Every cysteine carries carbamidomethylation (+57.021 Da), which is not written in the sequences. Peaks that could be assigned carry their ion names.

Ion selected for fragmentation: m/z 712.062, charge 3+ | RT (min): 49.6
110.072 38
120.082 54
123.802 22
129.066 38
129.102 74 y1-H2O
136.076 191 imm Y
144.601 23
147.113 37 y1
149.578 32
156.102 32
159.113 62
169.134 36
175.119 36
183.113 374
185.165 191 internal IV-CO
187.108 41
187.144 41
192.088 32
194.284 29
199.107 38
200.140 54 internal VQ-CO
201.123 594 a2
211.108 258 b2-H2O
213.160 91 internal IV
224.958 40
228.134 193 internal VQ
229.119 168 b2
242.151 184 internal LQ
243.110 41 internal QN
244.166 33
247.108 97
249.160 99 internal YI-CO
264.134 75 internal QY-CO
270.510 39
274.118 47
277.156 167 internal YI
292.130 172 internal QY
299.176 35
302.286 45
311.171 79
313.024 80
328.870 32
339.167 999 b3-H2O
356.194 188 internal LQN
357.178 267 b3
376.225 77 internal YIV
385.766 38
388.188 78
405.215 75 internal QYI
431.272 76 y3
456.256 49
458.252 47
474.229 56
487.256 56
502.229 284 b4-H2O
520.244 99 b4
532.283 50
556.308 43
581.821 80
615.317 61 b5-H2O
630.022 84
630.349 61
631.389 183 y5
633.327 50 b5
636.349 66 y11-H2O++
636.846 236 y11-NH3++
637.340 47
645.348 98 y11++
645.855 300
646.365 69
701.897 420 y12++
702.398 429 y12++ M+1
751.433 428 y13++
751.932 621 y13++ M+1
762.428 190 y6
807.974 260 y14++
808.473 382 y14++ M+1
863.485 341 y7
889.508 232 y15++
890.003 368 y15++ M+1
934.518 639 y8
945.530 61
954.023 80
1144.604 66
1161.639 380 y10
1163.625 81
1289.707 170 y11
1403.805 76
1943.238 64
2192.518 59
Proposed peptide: EVQYIVLQNIATMSIQRK
Confidence in the match: 99%
Modified residues: none; Molecular formula: C94H160N26O28S; Calculated monoisotopic mass: 2133.1616 Da; Protein: AP-3 complex subunit beta-1 (AP3B1, O00203); Location: 348-365; Species: Homo sapiens; Precursor neutral mass: 2133.164 Da; Order taken from the database: E1-V2, N9-I10, S14-I15, Q16-R17

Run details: Source species: Homo sapiens. The proteins had been digested by trypsin. Spectra were acquired by HCD fragmentation.